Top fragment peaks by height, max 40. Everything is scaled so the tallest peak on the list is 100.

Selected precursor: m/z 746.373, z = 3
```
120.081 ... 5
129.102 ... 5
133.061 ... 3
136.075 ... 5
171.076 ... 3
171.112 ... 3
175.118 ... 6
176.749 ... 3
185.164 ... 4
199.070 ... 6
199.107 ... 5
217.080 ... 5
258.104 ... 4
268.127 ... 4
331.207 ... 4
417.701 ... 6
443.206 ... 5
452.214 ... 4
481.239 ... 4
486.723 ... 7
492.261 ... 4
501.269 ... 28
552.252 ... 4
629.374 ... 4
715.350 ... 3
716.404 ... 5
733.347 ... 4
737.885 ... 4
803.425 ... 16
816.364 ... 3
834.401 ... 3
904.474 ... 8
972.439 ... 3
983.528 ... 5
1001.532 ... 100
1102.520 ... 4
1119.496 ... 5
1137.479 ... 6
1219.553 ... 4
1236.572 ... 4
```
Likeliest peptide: QEIQSFTSSEVPTSSQVAGVR
Estimated confidence: 0.99
Chemical formula: C94H153N27O36
Theoretical neutral mass: 2236.0972 Da
Backbone bonds with an ion: 11 of 20
Order not fixed by the main ion series: Q1-E2, I3-F6, S8-E10, Q16-A18, G19-V20
Matched peaks: y10 at 1001.532, y10++ at 501.269, y8 at 803.425, y9 at 904.474, int. SE-H2O at 199.070, y1 at 175.118, b10 at 1137.479, y7 at 716.404, b10-H2O at 1119.496, int. SE at 217.080, int. PT at 199.107, immonium F at 120.081, y10-H2O at 983.528, b2 at 258.104, b6 at 733.347, y10-H2O++ at 492.261, y3 at 331.207, b11 at 1236.572, y6 at 629.374, b11-NH3 at 1219.553, b4-H2O at 481.239, int. VA at 171.112, b7 at 834.401, b6-H2O at 715.350

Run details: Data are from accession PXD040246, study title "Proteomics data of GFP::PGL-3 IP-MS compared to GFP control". The sample was obtained from Caenorhabditis elegans. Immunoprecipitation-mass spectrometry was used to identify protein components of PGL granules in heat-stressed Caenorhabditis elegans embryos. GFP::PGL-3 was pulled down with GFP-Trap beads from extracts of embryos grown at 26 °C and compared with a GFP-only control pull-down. Proteolytic enzyme: trypsin. Mass spectrometer Orbitrap Exploris 480, fragmentation HCD.